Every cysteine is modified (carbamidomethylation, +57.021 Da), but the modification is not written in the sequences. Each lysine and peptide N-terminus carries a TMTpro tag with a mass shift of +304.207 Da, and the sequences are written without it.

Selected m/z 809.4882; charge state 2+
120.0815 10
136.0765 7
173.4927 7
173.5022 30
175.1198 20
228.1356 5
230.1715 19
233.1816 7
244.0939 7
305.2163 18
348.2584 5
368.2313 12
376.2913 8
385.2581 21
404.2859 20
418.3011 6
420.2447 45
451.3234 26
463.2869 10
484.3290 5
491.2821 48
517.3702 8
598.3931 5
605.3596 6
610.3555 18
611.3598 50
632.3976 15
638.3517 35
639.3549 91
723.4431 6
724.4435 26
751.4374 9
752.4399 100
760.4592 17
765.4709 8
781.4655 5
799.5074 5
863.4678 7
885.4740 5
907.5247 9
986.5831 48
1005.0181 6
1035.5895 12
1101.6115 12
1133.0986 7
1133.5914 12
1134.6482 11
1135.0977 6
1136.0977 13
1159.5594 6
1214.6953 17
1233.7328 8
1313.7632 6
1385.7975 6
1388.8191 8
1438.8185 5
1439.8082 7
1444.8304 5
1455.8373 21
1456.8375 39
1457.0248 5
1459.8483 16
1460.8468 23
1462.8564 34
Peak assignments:
  175.1198 y1 +R
  385.2581 y3 +PL
  484.3290 y4 +V
  986.5831 y8
  1101.6115 y9 +D
  1214.6953 y10 +L
  404.2859 b1 +V
  517.3702 b2 +L
  632.3976 b3 +D
  760.4592 b4 +Q
  907.5247 b5 +F
  1035.5895 b6 +Q
  1134.6482 b7 +V
  1233.7328 b8 +V
  368.2313 y3-NH3
  376.2913 a1
  120.0815 immonium F
  305.2163 cleaved tag
Plausible peptides: {"VLDQFQVVPLR": 0.99}
Modified residues: only the fixed ones
Formula: C69[13C]7H125N17[15N]2O19
Bond coverage: 9 of 10
Organism: Mus musculus
Neutral mass: 1616.962 Da
Residues the ladder does not order: P9-L10

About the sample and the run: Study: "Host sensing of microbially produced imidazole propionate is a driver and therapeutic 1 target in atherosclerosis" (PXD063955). The origin of the sample is Mus musculus. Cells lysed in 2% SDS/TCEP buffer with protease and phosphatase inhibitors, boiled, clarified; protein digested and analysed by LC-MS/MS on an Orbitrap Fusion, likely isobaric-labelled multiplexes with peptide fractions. Proteolysis: trypsin. Instrument = Orbitrap Fusion; fragmentation = HCD.